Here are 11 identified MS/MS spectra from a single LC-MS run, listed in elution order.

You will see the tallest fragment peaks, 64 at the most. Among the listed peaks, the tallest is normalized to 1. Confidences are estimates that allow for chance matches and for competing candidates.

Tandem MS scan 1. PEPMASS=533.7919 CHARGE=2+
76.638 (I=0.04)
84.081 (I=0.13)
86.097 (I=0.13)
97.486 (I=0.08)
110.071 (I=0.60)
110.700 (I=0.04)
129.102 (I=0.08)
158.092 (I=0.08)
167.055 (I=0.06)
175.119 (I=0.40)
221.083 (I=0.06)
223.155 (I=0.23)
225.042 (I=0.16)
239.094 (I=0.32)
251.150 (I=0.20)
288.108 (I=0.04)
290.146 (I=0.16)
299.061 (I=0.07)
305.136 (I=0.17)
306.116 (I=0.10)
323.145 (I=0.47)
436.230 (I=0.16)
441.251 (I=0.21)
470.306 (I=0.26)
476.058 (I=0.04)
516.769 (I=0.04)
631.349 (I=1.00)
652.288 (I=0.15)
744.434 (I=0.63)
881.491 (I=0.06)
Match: NAHIVGATQR (90%)
Labelled peaks: 86.097 imm L/I | 110.071 imm H | 158.092 a2 | 175.119 y1 | 223.155 int(HI-CO) | 251.150 int(HI) | 305.136 b3-H2O | 306.116 b3-NH3 | 323.145 b3 | 436.230 b4 | 441.251 y8++ | 631.349 y6 | 744.434 y7 | 881.491 y8

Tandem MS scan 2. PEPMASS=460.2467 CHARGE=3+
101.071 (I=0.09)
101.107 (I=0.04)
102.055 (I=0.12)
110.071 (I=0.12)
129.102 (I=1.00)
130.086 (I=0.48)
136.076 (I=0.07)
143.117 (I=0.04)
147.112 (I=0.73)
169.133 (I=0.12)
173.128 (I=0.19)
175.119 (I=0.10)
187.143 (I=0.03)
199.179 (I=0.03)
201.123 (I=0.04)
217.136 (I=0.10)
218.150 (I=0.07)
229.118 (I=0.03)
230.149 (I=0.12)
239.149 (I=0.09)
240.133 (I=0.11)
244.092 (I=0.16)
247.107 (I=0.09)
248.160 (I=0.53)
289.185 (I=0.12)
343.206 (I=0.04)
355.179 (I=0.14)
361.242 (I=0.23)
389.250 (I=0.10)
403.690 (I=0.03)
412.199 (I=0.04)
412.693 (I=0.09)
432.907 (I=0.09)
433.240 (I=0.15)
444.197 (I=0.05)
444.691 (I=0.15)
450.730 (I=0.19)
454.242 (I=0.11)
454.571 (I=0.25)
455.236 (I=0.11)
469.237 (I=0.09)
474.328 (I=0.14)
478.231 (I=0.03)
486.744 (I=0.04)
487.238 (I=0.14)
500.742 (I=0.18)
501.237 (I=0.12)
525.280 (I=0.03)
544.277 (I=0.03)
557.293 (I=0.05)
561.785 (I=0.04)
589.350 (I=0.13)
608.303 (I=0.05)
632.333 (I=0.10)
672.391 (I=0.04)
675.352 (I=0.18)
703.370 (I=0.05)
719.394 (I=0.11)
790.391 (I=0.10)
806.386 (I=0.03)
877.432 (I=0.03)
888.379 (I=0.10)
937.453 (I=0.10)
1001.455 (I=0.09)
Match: QKKEEM[Oxidation]DLITK (99%)
Labelled peaks: 101.071 a1 | 101.107 imm K | 102.055 imm E | 129.102 y1-H2O | 130.086 y1-NH3 | 147.112 y1 | 201.123 int(DL-CO) | 229.118 int(DL) | 230.149 y2-H2O | 239.149 b2-H2O | 240.133 b2-NH3 | 248.160 y2 | 361.242 y3 | 444.197 b7-H2O++ | 444.691 b7-NH3++ | 454.242 prec-H2O+++ | 454.571 prec-NH3+++ | 474.328 y4 | 500.742 b8-H2O++ | 501.237 b8-NH3++ | 557.293 b9-H2O++ | 561.785 y9++ | 589.350 y5 | 608.303 b10-NH3++ | 672.391 y6-CH4SO | 888.379 b7-NH3 | 1001.455 b8-NH3

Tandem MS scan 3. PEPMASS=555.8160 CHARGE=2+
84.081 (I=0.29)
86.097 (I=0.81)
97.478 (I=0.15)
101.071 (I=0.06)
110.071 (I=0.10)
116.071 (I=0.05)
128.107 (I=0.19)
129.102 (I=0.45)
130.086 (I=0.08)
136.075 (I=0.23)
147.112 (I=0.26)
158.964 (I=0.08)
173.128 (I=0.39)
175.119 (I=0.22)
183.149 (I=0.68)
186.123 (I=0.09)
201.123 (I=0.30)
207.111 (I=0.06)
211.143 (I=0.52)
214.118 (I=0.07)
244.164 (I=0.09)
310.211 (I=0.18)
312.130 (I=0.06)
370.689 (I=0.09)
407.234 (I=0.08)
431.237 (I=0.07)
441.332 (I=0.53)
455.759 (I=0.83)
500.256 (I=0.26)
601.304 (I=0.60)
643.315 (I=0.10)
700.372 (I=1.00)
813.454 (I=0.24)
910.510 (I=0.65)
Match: VTPIVTHSTR (99%)
Labelled peaks: 86.097 imm L/I | 110.071 imm H | 173.128 a2 | 175.119 y1 | 183.149 int(PI-CO) | 201.123 b2 | 211.143 int(PI) | 310.211 int(PIV) | 407.234 y7++ | 455.759 y8++ | 500.256 y4 | 601.304 y5 | 700.372 y6 | 813.454 y7 | 910.510 y8

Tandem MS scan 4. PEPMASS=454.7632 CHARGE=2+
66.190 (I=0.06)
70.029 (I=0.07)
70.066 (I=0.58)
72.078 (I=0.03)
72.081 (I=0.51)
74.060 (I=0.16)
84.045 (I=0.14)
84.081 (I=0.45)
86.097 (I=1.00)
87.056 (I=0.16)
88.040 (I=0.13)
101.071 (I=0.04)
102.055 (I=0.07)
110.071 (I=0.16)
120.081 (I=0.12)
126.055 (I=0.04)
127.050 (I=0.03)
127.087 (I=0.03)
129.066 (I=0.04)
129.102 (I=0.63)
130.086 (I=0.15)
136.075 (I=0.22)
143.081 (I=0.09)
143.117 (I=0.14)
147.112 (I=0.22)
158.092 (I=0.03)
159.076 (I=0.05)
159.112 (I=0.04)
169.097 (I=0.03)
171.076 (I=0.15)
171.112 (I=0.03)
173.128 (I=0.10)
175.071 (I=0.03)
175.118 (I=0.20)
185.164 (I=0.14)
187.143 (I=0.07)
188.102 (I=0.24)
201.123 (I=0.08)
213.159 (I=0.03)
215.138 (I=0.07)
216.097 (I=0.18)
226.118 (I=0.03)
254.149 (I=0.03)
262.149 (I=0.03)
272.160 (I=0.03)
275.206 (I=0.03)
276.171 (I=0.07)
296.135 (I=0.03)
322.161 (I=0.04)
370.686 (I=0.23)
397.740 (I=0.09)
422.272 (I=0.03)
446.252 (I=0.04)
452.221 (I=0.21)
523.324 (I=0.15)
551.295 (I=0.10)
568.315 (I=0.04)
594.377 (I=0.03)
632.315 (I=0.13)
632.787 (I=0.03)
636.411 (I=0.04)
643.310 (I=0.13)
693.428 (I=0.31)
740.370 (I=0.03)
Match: NTGLTFKK (99%)
Labelled peaks: 74.060 imm T | 84.081 imm K-NH3 | 86.097 imm L/I | 87.056 a1 | 120.081 imm F | 129.102 y1-H2O | 130.086 y1-NH3 | 147.112 y1 | 188.102 a2 | 216.097 b2 | 254.149 int(TGL-H2O) | 272.160 int(TGL) | 275.206 y2 | 397.740 y7++ | 422.272 y3 | 446.252 prec-NH3++ | 523.324 y4 | 636.411 y5 | 693.428 y6

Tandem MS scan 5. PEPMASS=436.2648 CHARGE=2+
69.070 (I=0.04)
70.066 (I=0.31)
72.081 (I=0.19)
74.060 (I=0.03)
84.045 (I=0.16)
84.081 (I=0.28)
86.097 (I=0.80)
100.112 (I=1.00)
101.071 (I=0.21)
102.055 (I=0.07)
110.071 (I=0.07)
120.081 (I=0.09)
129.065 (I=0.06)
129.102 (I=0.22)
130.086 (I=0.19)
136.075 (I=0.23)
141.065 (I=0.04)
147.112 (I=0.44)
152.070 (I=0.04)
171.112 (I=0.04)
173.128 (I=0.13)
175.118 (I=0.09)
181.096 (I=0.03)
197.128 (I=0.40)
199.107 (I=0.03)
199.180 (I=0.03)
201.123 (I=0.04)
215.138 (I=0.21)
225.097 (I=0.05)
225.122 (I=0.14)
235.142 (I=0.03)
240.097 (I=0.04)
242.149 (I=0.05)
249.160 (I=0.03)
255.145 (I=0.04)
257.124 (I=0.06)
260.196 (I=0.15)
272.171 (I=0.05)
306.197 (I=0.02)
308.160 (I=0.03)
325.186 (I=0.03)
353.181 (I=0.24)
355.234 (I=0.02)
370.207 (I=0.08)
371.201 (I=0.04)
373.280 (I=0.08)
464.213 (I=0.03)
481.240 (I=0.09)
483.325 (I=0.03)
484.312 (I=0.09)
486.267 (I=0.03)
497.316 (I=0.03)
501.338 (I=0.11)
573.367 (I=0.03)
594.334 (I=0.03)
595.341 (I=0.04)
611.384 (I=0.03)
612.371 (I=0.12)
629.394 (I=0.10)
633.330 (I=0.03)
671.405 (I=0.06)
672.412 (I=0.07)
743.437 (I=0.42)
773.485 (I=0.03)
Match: ELQQLIK (99%)
Labelled peaks: 84.045 imm E-H2O | 84.081 imm K-NH3 | 86.097 imm L/I | 101.071 imm Q | 102.055 a1 | 129.102 y1-H2O | 130.086 y1-NH3 | 147.112 y1 | 215.138 a2 | 225.122 b2-H2O | 260.196 y2 | 353.181 b3-H2O | 355.234 int(QLI) | 370.207 int(LQQ) | 373.280 y3 | 481.240 b4-H2O | 483.325 y4-H2O | 484.312 y4-NH3 | 501.338 y4 | 612.371 y5-NH3 | 629.394 y5

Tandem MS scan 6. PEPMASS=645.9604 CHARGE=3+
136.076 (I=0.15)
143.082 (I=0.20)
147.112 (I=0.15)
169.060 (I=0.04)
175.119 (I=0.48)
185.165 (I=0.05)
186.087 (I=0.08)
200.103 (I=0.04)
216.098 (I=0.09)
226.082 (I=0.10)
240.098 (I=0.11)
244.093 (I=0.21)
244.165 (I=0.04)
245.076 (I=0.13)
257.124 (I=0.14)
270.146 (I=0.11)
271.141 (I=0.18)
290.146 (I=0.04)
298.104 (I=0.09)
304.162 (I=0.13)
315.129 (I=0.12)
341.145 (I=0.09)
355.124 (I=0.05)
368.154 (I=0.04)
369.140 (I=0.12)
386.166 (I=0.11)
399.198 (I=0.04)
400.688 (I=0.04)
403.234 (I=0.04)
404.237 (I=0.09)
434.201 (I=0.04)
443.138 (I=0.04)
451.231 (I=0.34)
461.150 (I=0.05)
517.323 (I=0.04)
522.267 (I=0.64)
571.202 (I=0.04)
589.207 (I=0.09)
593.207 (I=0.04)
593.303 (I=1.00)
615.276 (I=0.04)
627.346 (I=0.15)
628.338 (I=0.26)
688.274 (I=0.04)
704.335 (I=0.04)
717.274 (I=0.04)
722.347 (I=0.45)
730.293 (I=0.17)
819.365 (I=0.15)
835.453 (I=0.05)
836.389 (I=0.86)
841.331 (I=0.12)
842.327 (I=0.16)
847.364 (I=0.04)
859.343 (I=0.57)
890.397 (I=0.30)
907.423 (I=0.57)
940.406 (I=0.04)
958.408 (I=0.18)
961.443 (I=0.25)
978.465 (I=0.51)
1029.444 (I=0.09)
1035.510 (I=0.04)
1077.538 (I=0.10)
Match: AAQQDTDEVAANEAAFER (99%)
Labelled peaks: 143.082 b2 | 175.119 y1 | 186.087 int(AN) | 200.103 int(AQ) | 216.098 int(QD-CO) | 244.093 int(QD) | 245.076 int(DE) | 257.124 int(QQ) | 271.141 b3 | 304.162 y2 | 315.129 int(ANE) | 386.166 int(AANE) | 399.198 b4 | 434.201 y3-NH3 | 451.231 y3 | 461.150 int(DTDE) | 522.267 y4 | 593.303 y5 | 615.276 b6 | 704.335 y6-H2O | 722.347 y6 | 730.293 b7 | 819.365 y7-NH3 | 836.389 y7 | 841.331 b8-H2O | 859.343 b8 | 890.397 y8-NH3 | 907.423 y8 | 940.406 b9-H2O | 958.408 b9 | 961.443 y9-NH3 | 978.465 y9 | 1029.444 b10 | 1077.538 y10

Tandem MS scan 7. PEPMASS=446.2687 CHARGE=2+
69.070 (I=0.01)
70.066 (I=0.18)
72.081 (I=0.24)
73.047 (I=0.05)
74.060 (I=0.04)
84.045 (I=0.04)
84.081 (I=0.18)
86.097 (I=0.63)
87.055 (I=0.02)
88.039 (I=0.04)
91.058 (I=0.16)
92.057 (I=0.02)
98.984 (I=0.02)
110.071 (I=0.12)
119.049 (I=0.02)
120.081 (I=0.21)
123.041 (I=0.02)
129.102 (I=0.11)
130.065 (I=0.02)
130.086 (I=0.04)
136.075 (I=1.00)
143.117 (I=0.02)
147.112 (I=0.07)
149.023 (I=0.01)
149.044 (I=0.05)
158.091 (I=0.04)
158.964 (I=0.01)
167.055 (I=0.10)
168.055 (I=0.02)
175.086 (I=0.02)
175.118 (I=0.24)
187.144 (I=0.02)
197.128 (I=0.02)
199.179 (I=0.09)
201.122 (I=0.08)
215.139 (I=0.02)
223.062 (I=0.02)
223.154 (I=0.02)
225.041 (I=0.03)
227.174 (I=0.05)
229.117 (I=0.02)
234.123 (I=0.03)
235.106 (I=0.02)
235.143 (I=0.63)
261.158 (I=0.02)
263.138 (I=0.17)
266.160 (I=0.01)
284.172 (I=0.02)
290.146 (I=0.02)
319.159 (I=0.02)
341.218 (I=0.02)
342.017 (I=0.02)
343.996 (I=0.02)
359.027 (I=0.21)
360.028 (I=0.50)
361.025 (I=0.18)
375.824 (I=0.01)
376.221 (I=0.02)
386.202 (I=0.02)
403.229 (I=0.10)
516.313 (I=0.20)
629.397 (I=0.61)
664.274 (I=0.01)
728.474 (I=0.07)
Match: YVLLLDR (99%)
Labelled peaks: 72.081 imm V | 86.097 imm L/I | 88.039 imm D | 136.075 imm Y | 158.091 y1-NH3 | 175.118 y1 | 199.179 int(LL-CO) | 201.122 int(LD-CO) | 227.174 int(LL) | 229.117 int(LD) | 235.143 a2 | 263.138 b2 | 290.146 y2 | 376.221 b3 | 386.202 y3-NH3 | 403.229 y3 | 516.313 y4 | 629.397 y5

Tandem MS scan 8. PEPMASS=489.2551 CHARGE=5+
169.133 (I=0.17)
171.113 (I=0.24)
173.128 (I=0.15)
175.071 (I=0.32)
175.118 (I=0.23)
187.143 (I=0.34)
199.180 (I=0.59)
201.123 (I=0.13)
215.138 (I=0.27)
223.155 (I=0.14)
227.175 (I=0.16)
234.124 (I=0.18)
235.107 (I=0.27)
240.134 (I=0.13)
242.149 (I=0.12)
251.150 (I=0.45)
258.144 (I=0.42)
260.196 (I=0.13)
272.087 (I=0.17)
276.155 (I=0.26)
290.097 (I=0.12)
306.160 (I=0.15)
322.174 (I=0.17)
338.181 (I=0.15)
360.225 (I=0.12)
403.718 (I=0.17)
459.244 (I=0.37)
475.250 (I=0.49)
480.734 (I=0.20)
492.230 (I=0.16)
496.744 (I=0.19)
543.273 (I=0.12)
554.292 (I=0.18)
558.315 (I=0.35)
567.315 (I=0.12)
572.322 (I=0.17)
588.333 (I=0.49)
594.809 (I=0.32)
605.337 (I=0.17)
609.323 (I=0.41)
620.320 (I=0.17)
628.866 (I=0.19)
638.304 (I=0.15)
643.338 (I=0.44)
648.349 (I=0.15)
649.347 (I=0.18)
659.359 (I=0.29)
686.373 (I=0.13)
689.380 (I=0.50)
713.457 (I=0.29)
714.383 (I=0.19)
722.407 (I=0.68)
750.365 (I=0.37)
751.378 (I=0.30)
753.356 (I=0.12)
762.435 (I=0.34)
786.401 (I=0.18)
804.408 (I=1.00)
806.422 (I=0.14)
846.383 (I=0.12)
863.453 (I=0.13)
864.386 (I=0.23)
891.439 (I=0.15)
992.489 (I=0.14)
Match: GILHYSLHWFPVKEDKSEEK (90%)
Labelled peaks: 171.113 b2 | 258.144 y2-H2O | 276.155 y2 | 492.230 y4 | 496.744 y8++ | 554.292 b9++ | 594.809 y10++ | 620.320 y5 | 846.383 y7-H2O | 864.386 y7 | 992.489 y8

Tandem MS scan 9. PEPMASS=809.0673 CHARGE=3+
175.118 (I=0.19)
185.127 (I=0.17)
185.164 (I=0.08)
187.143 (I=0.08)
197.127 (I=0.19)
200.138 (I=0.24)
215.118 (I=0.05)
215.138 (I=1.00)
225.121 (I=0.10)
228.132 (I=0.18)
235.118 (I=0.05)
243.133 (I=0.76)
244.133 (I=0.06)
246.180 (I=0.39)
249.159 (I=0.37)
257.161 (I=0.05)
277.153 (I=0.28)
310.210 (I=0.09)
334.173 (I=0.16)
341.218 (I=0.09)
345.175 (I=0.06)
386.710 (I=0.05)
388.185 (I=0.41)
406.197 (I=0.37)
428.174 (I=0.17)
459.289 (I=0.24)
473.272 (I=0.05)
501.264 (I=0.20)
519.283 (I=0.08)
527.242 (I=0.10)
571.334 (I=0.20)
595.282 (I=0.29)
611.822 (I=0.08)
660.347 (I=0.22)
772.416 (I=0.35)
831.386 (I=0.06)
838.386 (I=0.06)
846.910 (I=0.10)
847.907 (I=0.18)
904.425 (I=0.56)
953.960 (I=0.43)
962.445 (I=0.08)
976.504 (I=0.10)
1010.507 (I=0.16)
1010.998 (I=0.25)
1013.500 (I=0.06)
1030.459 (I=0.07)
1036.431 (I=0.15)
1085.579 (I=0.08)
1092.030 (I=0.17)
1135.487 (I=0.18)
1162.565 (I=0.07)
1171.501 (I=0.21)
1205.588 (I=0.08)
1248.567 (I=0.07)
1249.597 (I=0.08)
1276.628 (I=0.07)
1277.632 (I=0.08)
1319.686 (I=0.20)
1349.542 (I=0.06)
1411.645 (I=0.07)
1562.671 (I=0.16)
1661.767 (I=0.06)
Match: ELYLVDSETGRGEGFPTDNVVK (90%)
Labelled peaks: 215.138 a2 | 225.121 b2-H2O | 243.133 b2 | 246.180 y2 | 249.159 int(LY-CO) | 277.153 int(LY) | 386.710 y7++ | 388.185 b3-H2O | 406.197 b3 | 428.174 int(PTDN) | 459.289 y4 | 501.264 b4-H2O | 519.283 b4 | 527.242 int(PTDNV) | 772.416 y7 | 838.386 y16-NH3++ | 846.910 y16++ | 904.425 y17++ | 953.960 y18++ | 976.504 y9 | 1010.507 y19++ | 1092.030 y20++ | 1162.565 y11

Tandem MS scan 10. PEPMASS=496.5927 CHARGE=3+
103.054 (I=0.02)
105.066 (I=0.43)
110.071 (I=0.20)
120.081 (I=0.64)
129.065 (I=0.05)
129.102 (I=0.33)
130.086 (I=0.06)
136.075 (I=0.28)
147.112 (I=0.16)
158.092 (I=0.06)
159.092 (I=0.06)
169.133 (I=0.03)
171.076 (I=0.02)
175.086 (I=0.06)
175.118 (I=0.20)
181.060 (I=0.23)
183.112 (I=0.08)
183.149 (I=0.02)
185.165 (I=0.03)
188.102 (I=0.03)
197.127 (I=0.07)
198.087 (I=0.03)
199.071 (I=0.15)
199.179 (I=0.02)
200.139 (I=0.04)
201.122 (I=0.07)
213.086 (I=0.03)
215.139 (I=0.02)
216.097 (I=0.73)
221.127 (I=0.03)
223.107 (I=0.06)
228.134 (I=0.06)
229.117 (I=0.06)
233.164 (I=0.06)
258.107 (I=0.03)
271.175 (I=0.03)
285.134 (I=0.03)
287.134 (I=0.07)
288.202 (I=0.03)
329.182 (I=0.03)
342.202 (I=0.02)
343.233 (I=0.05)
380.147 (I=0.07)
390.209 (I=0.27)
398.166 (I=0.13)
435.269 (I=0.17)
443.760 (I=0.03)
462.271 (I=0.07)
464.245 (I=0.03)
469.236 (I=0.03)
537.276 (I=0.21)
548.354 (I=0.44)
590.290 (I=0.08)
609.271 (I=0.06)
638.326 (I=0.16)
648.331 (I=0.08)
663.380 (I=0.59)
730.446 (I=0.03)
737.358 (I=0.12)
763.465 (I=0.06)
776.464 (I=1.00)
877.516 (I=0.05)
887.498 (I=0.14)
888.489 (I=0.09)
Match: KANEFFLTFGASR (99%)
Labelled peaks: 120.081 imm F | 158.092 y1-NH3 | 175.118 y1 | 183.112 b2-NH3 | 198.087 int(GAS-H2O) | 200.139 b2 | 216.097 int(GAS) | 287.134 b5-NH3++ | 390.209 y4 | 537.276 y5 | 590.290 b5 | 638.326 y6 | 737.358 b6

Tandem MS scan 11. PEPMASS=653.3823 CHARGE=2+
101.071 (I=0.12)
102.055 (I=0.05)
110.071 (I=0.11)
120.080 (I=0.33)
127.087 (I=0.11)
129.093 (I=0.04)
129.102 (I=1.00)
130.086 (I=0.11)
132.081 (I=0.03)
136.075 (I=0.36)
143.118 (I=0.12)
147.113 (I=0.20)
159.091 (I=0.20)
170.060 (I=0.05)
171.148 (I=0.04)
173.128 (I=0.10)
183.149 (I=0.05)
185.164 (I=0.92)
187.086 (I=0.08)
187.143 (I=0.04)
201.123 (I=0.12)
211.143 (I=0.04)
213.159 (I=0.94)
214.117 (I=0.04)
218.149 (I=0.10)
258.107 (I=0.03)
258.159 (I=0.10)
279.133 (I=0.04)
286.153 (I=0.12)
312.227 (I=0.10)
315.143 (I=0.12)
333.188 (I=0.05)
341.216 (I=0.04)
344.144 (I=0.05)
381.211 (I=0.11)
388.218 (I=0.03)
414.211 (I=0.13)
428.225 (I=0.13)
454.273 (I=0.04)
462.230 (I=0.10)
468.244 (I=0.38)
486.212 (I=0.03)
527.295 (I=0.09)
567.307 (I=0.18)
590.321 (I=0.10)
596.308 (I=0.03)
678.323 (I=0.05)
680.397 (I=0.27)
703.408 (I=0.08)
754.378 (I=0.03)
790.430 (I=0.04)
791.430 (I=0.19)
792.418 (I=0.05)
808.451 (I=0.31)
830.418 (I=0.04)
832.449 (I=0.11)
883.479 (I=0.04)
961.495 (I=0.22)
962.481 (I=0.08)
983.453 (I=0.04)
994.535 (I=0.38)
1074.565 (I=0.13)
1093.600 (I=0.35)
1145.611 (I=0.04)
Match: LVVWQLVSYAK (99%)
Labelled peaks: 101.071 imm Q | 129.102 y1-H2O | 130.086 y1-NH3 | 136.075 imm Y | 147.113 y1 | 159.091 imm W | 185.164 a2 | 201.123 y2-NH3 | 213.159 b2 | 218.149 y2 | 258.159 int(VW-CO) | 286.153 int(VW) | 312.227 b3 | 315.143 int(WQ) | 341.216 int(QLV) | 381.211 y3 | 414.211 int(VWQ) | 428.225 int(WQL) | 468.244 y4 | 527.295 int(VWQL) | 567.307 y5 | 680.397 y6 | 791.430 y7-NH3 | 808.451 y7 | 994.535 y8 | 1093.600 y9

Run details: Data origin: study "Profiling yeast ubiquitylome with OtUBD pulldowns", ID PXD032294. The specimen is from Saccharomyces cerevisiae. Sample details: material: whole cell lysate, affinity pulldown eluate; medium: YPD; time: mid-exponential phase. Digestion protease: trypsin. Analysis was carried out on Q Exactive.